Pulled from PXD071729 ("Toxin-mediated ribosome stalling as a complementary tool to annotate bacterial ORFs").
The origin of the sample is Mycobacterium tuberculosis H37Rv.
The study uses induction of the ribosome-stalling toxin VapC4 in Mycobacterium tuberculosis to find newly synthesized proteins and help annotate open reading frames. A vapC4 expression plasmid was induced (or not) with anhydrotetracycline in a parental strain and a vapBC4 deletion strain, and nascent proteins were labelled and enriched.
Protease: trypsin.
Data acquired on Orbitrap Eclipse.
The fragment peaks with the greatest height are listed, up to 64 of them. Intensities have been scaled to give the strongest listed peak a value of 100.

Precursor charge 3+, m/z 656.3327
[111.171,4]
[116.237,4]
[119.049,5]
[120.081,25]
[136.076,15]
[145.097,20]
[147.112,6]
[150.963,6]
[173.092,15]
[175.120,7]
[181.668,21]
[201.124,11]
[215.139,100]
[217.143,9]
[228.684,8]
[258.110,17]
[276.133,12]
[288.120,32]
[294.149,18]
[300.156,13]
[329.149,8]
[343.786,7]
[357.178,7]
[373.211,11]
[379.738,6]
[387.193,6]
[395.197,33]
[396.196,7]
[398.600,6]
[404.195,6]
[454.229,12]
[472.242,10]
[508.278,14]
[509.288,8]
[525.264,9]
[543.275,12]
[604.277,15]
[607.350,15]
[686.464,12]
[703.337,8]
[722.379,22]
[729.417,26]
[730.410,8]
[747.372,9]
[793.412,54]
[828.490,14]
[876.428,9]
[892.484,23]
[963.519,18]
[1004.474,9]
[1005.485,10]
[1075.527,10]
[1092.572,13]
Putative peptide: TADIAAGFQEAVADVLTM[Oxidation]K
Estimated probability: 99%
PTMs: oxidation on M18; Elemental formula: C85H139N21O30S; Calculated monoisotopic mass: 1965.9717 Da; Mass error: +2.3 ppm; Bond coverage: 15 of 18; Organism: Mycobacterium tuberculosis; Stretches of unproven order: T1-A2, I4-A5, G7-F8
Labelled peaks:
[111.171,4] unknown
[116.237,4] unknown
[119.049,5] unknown
[120.081,25] imm F
[136.076,15] unknown
[145.097,20] a2
[147.112,6] y1
[150.963,6] unknown
[173.092,15] b2
[175.120,7] unknown
[181.668,21] unknown
[201.124,11] unknown
[215.139,100] LT internal
[217.143,9] unknown
[228.684,8] unknown
[258.110,17] QE internal
[276.133,12] FQ internal
[288.120,32] b3
[294.149,18] y2
[300.156,13] ADI internal
[329.149,8] QEA internal
[343.786,7] unknown
[357.178,7] AVAD internal
[373.211,11] unknown
[379.738,6] unknown
[387.193,6] unknown
[395.197,33] y3
[396.196,7] unknown
[398.600,6] unknown
[404.195,6] AGFQ internal
[454.229,12] b5-H2O
[472.242,10] b5
[508.278,14] y4
[509.288,8] unknown
[525.264,9] b6-H2O
[543.275,12] b6
[604.277,15] unknown
[607.350,15] y5
[686.464,12] unknown
[703.337,8] unknown
[722.379,22] y6
[729.417,26] y7-CH4SO
[730.410,8] unknown
[747.372,9] b8
[793.412,54] y7
[828.490,14] y8-CH4SO
[876.428,9] unknown
[892.484,23] y8
[963.519,18] y9
[1004.474,9] b10
[1005.485,10] b10 iso1
[1075.527,10] b11
[1092.572,13] y10